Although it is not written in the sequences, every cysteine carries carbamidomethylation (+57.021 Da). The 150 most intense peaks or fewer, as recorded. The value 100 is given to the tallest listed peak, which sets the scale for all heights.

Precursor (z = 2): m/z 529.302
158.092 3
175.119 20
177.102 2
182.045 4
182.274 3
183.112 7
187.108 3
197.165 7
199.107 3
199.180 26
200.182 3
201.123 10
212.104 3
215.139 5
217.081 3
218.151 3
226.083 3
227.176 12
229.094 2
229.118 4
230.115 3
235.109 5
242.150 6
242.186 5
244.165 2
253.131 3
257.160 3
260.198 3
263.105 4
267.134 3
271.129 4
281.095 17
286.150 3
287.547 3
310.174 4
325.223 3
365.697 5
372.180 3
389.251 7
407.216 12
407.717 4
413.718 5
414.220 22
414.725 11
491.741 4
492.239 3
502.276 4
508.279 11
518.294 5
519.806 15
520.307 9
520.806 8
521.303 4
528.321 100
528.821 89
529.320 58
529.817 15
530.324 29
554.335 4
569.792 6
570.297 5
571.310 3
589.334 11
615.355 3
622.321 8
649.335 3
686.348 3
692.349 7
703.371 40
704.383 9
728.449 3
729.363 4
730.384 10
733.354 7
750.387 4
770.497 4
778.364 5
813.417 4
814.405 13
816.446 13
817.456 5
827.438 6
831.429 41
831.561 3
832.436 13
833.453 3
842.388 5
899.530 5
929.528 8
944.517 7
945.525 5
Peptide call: ILQNAETIR - secure
Species: Aquifex aeolicus; Order not shown by the fragments: T7-I8
Matched peaks:
ion	m/z
y1	175.119
y3	389.251
y4	518.294
y5	589.334
y6	703.371
y7	831.429
y8	944.517
b2	227.176
y1-17	158.092
y6-17	686.348
y7-18	813.417
y7-17	814.405
y7-18(2+)	407.216
a2	199.180
a2 M+1	200.182
y7-18(2+) M+1	407.717
y7 M+1	832.436
y8 M+1	945.525

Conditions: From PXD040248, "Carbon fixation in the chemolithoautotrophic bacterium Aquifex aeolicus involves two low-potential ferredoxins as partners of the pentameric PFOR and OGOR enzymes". Biological source: Aquifex aeolicus. Proteolytic enzyme: trypsin. Instrument: Q Exactive, HCD.